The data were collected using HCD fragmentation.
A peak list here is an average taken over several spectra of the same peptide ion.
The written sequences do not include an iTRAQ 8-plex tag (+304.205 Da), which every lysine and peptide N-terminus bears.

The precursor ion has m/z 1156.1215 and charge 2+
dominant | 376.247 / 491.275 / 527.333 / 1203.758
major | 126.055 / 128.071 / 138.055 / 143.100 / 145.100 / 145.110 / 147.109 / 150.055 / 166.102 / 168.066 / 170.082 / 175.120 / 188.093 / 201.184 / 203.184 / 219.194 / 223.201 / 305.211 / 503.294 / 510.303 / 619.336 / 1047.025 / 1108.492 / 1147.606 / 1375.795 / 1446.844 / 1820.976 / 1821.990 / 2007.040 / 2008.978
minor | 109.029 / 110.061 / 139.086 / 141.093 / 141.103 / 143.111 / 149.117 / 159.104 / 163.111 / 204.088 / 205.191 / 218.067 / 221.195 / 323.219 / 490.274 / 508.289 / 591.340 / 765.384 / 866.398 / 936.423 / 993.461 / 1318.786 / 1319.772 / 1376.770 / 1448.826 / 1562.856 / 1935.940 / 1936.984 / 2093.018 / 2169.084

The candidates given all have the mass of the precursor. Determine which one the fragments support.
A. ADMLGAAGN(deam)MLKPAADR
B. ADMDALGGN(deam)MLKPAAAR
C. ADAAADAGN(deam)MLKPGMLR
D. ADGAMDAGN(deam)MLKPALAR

ADGAMDAGN(deam)MLKPALAR, candidate D. Match counts for b and y ions: 6 for A, 5 for B, 5 for C and 13 for D.

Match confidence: 99%
Assigned peaks: 175.120 y1 | 305.211 whole tag | 376.247 b1 | 491.275 b2 | 510.303 y5-NH3 | 527.333 y5 | 591.340 a4 | 619.336 b4 | 936.423 b7 | 993.461 b8 | 1108.492 b9 | 1147.606 precursor-NH3 2+ | 1203.758 y8 | 1318.786 y9 | 1319.772 y9 isotope | 1375.795 y10 | 1446.844 y11 | 1820.976 y15 | 1821.990 y15 isotope